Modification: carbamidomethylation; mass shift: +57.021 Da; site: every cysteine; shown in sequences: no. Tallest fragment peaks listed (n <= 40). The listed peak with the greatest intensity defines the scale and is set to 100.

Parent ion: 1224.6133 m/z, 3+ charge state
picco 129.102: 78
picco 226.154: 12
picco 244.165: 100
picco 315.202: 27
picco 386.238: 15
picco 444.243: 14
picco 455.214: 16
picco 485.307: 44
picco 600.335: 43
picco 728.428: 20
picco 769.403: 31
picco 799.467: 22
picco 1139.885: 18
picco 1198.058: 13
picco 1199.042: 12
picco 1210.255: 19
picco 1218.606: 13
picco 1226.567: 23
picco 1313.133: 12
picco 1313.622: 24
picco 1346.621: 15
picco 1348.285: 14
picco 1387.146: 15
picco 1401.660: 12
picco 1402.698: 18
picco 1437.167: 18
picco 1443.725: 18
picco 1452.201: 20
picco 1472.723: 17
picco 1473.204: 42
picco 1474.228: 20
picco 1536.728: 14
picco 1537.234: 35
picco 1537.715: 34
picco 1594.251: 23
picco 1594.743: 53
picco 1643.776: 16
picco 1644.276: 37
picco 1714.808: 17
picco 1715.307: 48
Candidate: TGVKVDKATFMVGSYGPRPEEYEFLTPVEEAPK
Certainty: 0.90
PTMs: none
Elemental formula: C167H255N39O52S
Calculated mass: 3670.8229 Da
Error: -1.3 ppm
Protein's organism: Homo sapiens
Residues the ladder does not order: T1-K4, T9-F10, M11-V12, G13-T26, P27-E29, P32-K33
Identified fragments:
picco 129.102: 78 [y1-H2O]
picco 226.154: 12 [y2-H2O]
picco 244.165: 100 [y2]
picco 315.202: 27 [y3]
picco 386.238: 15 [b4]
picco 444.243: 14 [y4]
picco 455.214: 16 [internal-PVEE]
picco 485.307: 44 [b5]
picco 600.335: 43 [b6]
picco 728.428: 20 [b7]
picco 769.403: 31 [y7]
picco 799.467: 22 [b8]
picco 1139.885: 18 [?]
picco 1198.058: 13 [y21 2+]
picco 1199.042: 12 [?]
picco 1210.255: 19 [?]
picco 1218.606: 13 [precursor-H2O 3+]
picco 1226.567: 23 [?]
picco 1313.133: 12 [y23 2+]
picco 1313.622: 24 [?]
picco 1346.621: 15 [?]
picco 1348.285: 14 [?]
picco 1387.146: 15 [?]
picco 1401.660: 12 [?]
picco 1402.698: 18 [?]
picco 1437.167: 18 [y25 2+]
picco 1443.725: 18 [b26-NH3 2+]
picco 1452.201: 20 [b26 2+]
picco 1472.723: 17 [y26 2+]
picco 1473.204: 42 [?]
picco 1474.228: 20 [?]
picco 1536.728: 14 [y27 2+]
picco 1537.234: 35 [y27 2+ 13C]
picco 1537.715: 34 [?]
picco 1594.251: 23 [y28 2+]
picco 1594.743: 53 [y28 2+ 13C]
picco 1643.776: 16 [y29 2+]
picco 1644.276: 37 [y29 2+ 13C]
picco 1714.808: 17 [b31 2+]
picco 1715.307: 48 [b31 2+ 13C]

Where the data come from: This one is from Homo sapiens. Experimental condition: extract: whole proteome; method: triplex SILAC (light/medium/heavy), basic reversed-phase fractionation, Q Exactive; silac mix: light lenalidomide 1 uM, medium lenalidomide 10 uM, heavy DMSO; fraction: 11. Proteolysis was carried out with trypsin. Acquired with HCD fragmentation.